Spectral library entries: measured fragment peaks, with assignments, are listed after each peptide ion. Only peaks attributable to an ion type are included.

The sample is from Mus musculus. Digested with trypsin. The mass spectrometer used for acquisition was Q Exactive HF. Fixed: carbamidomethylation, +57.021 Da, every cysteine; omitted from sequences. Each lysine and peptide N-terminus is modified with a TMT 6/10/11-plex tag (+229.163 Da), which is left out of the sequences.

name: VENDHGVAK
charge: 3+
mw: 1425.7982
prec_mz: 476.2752
productMz: [110.072,230.170,301.244,329.239,358.267,376.277,412.709,441.220,447.314,458.282,546.383,572.326,603.405,687.353]
intensity: [999,373,34,71,22,176,89,27,243,102,66,105,166,475]
annotation: ["imm. H","tag ion","a1","b1","y1-H2O","y1","b5 2+","b6 2+","y2","b2","y3","b3","y4","b4"]
Probability: 99%